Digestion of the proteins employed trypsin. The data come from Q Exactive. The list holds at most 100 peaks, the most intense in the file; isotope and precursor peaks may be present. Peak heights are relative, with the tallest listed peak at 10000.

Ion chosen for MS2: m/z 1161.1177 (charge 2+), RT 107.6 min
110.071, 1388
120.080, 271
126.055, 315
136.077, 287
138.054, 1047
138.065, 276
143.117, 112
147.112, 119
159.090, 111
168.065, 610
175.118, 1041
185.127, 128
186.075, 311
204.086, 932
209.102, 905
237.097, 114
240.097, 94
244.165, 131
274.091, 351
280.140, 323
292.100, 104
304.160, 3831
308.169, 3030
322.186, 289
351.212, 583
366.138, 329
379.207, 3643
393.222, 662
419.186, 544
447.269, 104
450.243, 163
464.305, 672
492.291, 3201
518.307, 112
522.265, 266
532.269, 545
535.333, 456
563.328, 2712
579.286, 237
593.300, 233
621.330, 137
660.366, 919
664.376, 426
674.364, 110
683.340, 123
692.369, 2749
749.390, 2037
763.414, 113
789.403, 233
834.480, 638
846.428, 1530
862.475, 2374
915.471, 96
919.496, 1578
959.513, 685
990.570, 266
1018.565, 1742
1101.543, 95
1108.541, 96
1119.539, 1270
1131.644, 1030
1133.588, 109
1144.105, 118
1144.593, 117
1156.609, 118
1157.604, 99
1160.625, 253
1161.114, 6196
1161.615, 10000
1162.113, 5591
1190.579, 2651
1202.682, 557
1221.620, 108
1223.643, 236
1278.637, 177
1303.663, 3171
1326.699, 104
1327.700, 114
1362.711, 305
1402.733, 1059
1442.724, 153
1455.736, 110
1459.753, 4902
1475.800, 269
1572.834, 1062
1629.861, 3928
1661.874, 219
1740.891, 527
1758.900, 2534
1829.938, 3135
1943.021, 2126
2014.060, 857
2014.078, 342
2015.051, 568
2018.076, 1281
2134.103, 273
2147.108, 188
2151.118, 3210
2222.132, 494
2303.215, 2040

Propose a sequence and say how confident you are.
VAHALAEGLGVIAC[Carbamidomethyl]IGEKLDER
Chance of being right: 0.99

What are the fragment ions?
110.071 H immonium
143.117 a_2
175.118 y_1
185.127 int AL
209.102 int AH
280.140 int AHA
304.160 y_2
308.169 b_3
322.186 int HAL
351.212 a_4
379.207 b_4
393.222 int AHAL
419.186 y_3
492.291 b_5
532.269 y_4
535.333 a_6
563.328 b_6
660.366 y_5
664.376 a_7
674.364 b_7-H2O
692.369 b_7
749.390 b_8
789.403 y_6
834.480 a_9
846.428 y_7
862.475 b_9
915.471 y_17++
919.496 b_10
959.513 y_8
990.570 a_11
1018.565 b_11
1119.539 y_9
1131.644 b_12
1161.114 precursor++
1161.615 precursor++ iso1
1162.113 precursor++ iso2
1190.579 y_10
1202.682 b_13
1303.663 y_11
1362.711 b_14
1402.733 y_12
1442.724 y_13-NH3
1459.753 y_13
1475.800 b_15
1572.834 y_14
1629.861 y_15
1661.874 b_17
1740.891 y_16-H2O
1758.900 y_16
1829.938 y_17
1943.021 y_18
2014.060 y_19
2015.051 y_19 iso1
2018.076 b_20
2134.103 y_20-NH3
2147.108 b_21
2151.118 y_20

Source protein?
Triosephosphate isomerase (TPI1, P60174), residues 114 to 135.

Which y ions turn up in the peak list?
y1, y2, y3, y4, y5, y6, y7, y8, y9, y10, y11, y12, y13, y14, y15, y16, y17, y18, y19 and y20.

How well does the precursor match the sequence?
Against the calculated m/z of 1161.1177, the error is 0.0 ppm.

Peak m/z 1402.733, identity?
m/z 1402.733 is due to y_12, that is, the last 12 residues (VIACIGEKLDER), charge 1+.